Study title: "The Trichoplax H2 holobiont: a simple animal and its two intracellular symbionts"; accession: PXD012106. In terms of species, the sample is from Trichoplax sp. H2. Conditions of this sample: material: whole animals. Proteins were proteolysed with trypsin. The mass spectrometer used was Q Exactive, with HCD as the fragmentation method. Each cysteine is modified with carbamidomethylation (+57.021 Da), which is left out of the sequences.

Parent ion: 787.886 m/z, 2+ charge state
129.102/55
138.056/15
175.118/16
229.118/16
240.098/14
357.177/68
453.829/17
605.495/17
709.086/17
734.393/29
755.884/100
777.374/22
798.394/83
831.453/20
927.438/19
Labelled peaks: 175.118 = y_1 +R | 798.394 = y_6 | 927.438 = y_7 +E | 229.118 = b_2 +VE | 357.177 = b_3 +Q | 777.374 = b_6 +YKE | 734.393 = y_6-CH4SO | 755.884 = precursor-CH4SO++
Peptide: VEQYKEPEHM(+15.99)LR, good
Molecular formula: C68H107N19O22S
Theoretical neutral mass: 1573.7559 Da
Cleavages seen: 5 of 11
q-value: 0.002
Protein: HP domain-containing protein (TRIADDRAFT_54421, B3RRZ6)
Protein positions: 496-507
Order not fixed by the main ion series: V1-E2, Y4-K5, P7-L11